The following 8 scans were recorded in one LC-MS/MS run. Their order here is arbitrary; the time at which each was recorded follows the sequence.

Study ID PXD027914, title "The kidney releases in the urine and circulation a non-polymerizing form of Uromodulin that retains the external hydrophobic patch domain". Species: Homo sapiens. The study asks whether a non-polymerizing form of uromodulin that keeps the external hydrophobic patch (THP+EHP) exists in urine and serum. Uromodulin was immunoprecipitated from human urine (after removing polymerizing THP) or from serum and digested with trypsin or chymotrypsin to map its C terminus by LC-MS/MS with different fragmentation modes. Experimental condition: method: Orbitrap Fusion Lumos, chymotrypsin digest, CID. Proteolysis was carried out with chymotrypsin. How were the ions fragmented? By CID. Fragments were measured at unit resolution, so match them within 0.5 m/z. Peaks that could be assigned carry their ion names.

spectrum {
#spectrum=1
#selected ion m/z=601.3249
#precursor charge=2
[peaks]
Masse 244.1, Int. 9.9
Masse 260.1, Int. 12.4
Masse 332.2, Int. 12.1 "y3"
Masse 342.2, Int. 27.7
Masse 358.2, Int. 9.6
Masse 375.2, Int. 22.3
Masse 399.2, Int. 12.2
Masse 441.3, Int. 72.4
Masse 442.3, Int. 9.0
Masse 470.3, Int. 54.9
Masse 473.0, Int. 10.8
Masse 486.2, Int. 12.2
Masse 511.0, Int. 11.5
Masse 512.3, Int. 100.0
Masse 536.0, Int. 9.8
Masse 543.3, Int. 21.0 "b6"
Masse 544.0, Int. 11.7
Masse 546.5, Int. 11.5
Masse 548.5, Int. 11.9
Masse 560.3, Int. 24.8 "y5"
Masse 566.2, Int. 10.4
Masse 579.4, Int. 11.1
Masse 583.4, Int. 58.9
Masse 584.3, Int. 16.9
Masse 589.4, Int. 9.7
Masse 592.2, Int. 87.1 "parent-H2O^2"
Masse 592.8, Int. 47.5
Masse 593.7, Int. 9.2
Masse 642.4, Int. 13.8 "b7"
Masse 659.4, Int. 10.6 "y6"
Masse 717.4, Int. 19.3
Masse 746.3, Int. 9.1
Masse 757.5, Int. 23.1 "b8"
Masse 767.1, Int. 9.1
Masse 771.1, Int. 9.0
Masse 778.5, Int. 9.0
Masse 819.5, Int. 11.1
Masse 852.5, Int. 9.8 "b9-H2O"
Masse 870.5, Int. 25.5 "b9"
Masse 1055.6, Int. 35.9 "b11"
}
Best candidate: GGSVELVDIGKQ - firm
RT: 49.9 min

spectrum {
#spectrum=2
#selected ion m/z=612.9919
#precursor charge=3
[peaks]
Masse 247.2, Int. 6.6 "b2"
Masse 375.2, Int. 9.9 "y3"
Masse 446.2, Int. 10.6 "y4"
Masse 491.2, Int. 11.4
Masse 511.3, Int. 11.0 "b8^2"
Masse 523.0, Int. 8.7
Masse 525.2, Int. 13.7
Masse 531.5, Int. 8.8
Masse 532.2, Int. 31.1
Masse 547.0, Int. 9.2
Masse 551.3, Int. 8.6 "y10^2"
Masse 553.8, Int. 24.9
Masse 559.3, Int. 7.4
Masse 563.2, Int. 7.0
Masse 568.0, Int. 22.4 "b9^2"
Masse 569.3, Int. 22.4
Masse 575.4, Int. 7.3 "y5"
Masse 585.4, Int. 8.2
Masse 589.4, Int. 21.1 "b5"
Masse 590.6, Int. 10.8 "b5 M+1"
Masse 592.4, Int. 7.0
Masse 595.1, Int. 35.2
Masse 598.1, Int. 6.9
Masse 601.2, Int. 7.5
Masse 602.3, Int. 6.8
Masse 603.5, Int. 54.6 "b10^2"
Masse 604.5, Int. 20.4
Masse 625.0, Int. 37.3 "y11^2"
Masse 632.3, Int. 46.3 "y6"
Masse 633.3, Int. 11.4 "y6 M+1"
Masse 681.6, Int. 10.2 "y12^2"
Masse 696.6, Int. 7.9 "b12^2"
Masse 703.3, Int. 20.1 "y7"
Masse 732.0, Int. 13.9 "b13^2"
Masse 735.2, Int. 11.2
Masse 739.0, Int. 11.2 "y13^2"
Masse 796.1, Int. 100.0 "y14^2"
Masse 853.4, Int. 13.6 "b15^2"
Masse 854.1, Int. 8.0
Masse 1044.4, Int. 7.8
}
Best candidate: FVNDIFERIAGEASRL - firm
RT: 141.1 min

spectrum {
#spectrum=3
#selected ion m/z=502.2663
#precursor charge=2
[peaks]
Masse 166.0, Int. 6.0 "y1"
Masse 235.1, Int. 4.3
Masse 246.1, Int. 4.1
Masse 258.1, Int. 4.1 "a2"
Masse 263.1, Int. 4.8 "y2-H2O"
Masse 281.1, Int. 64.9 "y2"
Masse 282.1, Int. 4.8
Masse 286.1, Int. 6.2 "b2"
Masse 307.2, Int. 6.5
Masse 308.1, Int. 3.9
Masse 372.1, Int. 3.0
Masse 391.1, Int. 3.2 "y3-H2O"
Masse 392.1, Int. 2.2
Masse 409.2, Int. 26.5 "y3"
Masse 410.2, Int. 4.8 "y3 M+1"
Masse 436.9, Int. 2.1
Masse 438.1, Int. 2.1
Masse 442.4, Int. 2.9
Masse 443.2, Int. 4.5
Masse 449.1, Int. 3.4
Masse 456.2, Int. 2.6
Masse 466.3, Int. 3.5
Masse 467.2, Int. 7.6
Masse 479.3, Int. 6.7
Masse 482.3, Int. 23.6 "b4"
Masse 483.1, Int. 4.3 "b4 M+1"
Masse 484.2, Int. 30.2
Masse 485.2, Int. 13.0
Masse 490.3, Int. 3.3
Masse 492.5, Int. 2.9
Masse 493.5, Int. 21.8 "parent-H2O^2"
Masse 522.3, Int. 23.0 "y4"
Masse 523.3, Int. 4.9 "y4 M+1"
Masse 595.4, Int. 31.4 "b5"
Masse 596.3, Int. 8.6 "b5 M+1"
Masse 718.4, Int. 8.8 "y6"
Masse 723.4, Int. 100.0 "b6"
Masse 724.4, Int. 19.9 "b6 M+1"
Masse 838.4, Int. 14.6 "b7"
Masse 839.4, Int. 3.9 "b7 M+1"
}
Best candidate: WVPVLQDF - firm
RT: 135.6 min

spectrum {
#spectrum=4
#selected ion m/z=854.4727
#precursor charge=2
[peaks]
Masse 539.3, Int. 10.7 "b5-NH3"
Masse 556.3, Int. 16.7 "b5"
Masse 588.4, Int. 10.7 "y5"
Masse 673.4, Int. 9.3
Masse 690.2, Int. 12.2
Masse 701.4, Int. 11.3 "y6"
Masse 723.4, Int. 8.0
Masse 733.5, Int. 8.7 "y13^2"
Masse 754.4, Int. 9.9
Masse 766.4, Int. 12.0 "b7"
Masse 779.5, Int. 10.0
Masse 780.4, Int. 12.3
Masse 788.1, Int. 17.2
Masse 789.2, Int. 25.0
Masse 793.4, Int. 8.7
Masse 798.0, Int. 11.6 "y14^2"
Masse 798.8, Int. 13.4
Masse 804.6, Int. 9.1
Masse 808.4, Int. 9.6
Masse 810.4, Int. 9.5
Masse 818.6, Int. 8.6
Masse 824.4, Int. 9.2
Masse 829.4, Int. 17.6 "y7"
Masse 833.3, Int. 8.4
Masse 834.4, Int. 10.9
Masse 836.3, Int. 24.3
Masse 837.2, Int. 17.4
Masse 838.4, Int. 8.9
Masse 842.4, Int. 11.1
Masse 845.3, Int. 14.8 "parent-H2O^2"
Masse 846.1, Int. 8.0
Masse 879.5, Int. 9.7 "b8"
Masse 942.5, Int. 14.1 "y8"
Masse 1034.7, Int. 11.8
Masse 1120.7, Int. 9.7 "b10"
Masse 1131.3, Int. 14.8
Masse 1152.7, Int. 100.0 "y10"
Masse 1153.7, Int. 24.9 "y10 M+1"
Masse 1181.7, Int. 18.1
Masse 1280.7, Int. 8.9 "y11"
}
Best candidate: IENAQPILQIDNARL - firm
RT: 92.9 min

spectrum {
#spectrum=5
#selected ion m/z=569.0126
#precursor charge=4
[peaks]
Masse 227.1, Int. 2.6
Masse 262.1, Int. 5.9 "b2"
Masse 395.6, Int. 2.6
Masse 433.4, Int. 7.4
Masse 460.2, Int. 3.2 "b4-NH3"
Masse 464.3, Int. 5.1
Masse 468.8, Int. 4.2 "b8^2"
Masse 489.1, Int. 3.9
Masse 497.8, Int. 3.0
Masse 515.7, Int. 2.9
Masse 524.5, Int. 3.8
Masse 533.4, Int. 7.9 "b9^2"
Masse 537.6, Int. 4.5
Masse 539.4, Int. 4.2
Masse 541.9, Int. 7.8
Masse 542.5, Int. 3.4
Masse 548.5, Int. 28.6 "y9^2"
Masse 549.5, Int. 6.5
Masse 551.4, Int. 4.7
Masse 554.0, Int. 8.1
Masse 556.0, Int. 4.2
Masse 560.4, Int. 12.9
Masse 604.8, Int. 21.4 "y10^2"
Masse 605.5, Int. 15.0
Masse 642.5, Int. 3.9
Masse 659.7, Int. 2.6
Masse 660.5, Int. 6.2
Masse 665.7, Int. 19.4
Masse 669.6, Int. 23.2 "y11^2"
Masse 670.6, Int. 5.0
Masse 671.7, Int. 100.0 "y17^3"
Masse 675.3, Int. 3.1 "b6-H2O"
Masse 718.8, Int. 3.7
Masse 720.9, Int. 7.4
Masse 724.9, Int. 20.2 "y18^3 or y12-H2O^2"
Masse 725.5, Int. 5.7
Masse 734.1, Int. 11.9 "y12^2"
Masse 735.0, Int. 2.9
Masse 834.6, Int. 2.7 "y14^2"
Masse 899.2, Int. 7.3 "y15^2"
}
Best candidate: TC[Carbamidomethyl]SKESNEELTESC[Carbamidomethyl]ETKKL - firm
RT: 21.3 min

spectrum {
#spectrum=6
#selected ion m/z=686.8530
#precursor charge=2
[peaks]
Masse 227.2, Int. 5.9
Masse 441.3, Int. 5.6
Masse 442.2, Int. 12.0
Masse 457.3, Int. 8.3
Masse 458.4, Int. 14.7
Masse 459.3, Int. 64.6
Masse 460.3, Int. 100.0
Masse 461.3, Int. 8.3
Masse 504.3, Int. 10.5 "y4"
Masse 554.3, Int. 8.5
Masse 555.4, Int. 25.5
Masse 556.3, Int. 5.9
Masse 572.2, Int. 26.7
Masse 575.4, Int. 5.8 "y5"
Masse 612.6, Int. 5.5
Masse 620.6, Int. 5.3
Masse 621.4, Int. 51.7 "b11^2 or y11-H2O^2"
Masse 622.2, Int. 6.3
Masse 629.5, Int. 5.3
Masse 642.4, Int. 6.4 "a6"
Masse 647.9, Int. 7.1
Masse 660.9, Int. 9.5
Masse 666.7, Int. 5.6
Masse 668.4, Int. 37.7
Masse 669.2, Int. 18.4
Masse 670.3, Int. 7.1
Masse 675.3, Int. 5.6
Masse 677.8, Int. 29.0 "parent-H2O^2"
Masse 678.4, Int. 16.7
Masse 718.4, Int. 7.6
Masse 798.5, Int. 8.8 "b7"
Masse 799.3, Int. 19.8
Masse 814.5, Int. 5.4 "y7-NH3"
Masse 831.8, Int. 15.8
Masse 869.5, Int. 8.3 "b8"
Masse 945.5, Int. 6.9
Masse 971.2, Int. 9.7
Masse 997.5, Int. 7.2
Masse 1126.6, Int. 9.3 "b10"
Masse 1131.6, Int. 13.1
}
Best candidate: LEDALQQAKEDL - firm
RT: 67.9 min

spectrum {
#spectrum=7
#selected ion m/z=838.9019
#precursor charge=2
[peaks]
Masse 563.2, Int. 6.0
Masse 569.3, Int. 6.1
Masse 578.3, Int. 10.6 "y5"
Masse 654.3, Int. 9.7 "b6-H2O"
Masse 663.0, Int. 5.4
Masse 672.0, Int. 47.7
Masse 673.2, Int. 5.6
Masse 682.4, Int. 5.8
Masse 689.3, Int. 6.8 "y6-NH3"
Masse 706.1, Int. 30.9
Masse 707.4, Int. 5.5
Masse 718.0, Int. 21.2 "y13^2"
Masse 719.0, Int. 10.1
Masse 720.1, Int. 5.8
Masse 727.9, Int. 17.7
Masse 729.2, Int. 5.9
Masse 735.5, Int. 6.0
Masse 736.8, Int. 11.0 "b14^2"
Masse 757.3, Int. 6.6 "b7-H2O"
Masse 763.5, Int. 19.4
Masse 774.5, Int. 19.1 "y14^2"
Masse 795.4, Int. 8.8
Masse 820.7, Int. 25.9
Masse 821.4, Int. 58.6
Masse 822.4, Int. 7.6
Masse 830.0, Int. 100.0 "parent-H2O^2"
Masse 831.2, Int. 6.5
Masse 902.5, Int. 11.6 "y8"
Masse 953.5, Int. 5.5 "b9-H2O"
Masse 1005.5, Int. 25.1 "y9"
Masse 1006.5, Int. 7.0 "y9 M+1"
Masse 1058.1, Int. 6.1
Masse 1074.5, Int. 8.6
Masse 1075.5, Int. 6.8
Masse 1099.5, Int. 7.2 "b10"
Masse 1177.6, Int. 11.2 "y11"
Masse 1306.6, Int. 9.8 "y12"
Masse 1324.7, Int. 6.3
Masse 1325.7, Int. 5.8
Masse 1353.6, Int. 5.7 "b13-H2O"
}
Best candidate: EIKEGDCPVQSGKTW - firm
RT: 39.2 min

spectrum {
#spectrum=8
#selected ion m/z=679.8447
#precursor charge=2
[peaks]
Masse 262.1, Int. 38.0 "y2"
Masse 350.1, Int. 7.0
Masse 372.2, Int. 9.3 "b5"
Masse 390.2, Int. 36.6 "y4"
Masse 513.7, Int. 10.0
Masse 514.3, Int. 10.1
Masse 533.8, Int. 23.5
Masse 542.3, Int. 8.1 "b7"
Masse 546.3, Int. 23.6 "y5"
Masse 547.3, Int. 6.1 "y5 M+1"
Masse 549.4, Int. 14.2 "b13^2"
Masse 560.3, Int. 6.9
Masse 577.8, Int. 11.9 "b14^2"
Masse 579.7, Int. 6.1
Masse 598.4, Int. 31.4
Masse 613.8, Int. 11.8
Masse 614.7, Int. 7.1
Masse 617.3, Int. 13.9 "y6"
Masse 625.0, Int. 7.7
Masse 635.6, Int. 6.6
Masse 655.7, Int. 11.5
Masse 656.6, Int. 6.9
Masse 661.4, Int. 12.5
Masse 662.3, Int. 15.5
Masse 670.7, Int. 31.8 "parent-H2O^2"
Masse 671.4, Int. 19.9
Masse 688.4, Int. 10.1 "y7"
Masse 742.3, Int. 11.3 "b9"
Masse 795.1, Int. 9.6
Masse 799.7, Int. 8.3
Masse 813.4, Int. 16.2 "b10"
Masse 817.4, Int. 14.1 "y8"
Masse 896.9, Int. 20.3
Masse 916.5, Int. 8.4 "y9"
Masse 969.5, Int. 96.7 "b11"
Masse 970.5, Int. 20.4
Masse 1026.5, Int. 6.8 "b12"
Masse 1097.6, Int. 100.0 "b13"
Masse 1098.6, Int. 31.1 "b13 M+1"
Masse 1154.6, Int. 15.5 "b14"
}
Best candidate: SAAAAAVEAARGAGW - firm
RT: 67.7 min